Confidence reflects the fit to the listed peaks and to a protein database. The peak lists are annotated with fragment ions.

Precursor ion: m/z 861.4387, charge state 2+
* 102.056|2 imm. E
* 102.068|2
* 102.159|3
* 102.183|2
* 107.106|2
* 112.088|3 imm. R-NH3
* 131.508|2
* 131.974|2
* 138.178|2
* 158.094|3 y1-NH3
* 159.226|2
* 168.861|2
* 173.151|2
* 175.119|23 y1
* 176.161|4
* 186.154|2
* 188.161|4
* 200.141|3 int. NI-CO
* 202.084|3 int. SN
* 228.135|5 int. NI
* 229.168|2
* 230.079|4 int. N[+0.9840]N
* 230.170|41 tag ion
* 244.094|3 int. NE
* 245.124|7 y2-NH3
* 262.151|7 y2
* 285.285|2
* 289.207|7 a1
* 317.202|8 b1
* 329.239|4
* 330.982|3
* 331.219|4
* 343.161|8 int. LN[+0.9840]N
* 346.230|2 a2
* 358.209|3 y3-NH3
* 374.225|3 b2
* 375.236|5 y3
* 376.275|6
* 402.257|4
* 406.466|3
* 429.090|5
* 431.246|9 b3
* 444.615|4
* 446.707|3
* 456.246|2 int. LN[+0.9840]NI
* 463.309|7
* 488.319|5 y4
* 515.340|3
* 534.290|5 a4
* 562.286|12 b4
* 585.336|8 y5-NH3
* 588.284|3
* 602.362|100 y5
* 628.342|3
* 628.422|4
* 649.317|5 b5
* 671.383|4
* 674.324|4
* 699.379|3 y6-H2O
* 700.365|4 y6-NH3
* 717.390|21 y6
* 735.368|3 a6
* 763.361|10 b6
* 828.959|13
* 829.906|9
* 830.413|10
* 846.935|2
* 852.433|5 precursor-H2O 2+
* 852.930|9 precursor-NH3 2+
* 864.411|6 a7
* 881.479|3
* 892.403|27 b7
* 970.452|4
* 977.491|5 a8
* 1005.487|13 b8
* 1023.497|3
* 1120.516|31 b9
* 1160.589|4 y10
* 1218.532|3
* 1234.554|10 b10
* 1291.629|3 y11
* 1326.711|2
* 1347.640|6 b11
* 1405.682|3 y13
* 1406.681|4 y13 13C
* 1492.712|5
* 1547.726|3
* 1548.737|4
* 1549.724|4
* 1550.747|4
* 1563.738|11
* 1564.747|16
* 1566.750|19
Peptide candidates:
- [+229.1629]-SGGMSNELN[+0.9840]NIISR (confidence 99%)
PTMs: a TMT 6/10/11-plex tag on the N-terminus and deamidation on N9
Formula: C67[13C]4H121N20[15N]O26S
Monoisotopic mass: 1720.8617 Da
Error: +0.7 ppm
Cleavages seen: 13 of 13
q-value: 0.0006
Protein: ATP-citrate synthase (Acly, P16638)
Taxon: Rattus norvegicus
Order taken from the database: none

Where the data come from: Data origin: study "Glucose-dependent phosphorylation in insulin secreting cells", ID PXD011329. Taxon: Rattus norvegicus. Conditions of this sample: strain: INS-1E; material: cell lysate; medium: Krebs-Ringer bicarbonate HEPES buffer; multiplexed conditions: high glucose 16.7 mM and low glucose 2.5 mM at 5, 30 and 60 min. Protease for the digest: trypsin. These spectra were measured on LTQ Orbitrap Elite.